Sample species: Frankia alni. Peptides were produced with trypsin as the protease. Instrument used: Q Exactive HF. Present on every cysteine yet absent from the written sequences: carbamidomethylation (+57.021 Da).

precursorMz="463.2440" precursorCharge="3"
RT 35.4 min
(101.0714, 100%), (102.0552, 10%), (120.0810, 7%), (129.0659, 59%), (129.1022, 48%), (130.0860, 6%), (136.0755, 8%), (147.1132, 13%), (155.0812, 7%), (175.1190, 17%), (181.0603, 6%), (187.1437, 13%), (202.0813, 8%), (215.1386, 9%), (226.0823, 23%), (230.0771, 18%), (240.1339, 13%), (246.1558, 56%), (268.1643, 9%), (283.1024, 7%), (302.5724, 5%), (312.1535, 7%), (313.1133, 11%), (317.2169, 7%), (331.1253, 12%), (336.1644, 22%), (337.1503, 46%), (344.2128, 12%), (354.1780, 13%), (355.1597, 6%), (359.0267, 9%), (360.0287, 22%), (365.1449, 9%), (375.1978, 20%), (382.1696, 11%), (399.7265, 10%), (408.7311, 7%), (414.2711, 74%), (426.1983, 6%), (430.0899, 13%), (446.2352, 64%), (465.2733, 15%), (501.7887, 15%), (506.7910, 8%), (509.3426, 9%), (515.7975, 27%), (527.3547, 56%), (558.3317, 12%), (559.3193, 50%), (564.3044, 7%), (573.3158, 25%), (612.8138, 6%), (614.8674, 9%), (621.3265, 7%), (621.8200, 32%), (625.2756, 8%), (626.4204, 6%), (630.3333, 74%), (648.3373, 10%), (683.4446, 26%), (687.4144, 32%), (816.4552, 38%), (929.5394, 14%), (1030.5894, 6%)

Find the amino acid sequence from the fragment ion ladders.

For precursor m/z 463.2440 and charge 3+: neutral mass 1386.710 Da.

With water plus a proton (19.018) as the starting point, the y ladder from the C-terminus reads:
y1 175.1190: +156.1012 = R
y2 246.1558: +71.0368 = A
y3 375.1978: +129.0420 = E
y4 446.2352: +71.0374 = A
y5 559.3193: +113.0841 = L/I
y6 687.4144: +128.0951 = K
y7 816.4552: +129.0408 = E
y8 929.5394: +113.0842 = L/I
y9 1030.5894: +101.0500 = T
Last y ion to whole peptide (MH+): 357.13 = an unassigned stretch

Partial sequence: <357.13>TLEKLAEAR. L = Leu or Ile.

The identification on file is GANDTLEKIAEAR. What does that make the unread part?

357.13: GAND, 357.128 by calculation
The peptide's calculated mass is 1386.710 Da.

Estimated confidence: 99%
Ions assigned:
| m/z | ion |
|---|---|
| 101.0714 | a2 |
| 630.3333 | y11 2+ |
| 446.2352 | y4 |
| 129.0659 | b2 |
| 246.1558 | y2 |
| 559.3193 | y5 |
| 816.4552 | y7 |
| 687.4144 | y6 |
| 621.8200 | y11-NH3 2+ |
| 515.7975 | y9 2+ |
| 573.3158 | y10 2+ |
| 226.0823 | b3-NH3 |
| 375.1978 | y3 |
| 230.0771 | int(ND) |
| 175.1190 | y1 |
| 465.2733 | y8 2+ |
| 929.5394 | y8 |
| 187.1437 | int(TL-CO) |
| 344.2128 | y6 2+ |
| 331.1253 | int(NDT) |
| 313.1133 | int(NDT-H2O) |
| 399.7265 | y7-H2O 2+ |
| 102.0552 | imm(E) |
| 215.1386 | int(TL) |
| 506.7910 | y9-H2O 2+ |
| 202.0813 | int(ND-CO) |
| 408.7311 | y7 2+ |
| 621.3265 | y11-H2O 2+ |
| 564.3044 | y10-H2O 2+ |
| 1030.5894 | y9 |